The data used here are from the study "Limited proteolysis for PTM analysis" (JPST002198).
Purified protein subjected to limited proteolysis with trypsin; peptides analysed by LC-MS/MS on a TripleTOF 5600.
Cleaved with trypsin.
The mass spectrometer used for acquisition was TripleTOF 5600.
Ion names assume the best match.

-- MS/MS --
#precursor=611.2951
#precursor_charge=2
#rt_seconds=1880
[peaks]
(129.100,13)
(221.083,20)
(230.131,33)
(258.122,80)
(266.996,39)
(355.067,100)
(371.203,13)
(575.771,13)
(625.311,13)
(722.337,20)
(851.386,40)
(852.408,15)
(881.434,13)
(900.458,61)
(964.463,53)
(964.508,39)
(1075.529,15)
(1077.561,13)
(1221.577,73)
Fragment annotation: y6 722.337; y7 +E 851.386; y8 +L 964.463; y9++ +W 575.771; b2 +AW 258.122; b3 +L 371.203; y1-H2O 129.100; y8-CH4SO 900.458; a2 230.131; parent 1221.577
Possible sequences: {"AWLEEEM[Oxidation]GIK": "probable, 90%"}
Mods: oxidation on M7
Elemental formula: C54H84N12O18S
Theoretical neutral mass: 1220.5747 Da
Precursor error: +0.8 ppm
Backbone bonds with an ion: 4 of 9
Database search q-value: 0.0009
Protein's organism: Escherichia coli
Measured neutral mass: 1220.576 Da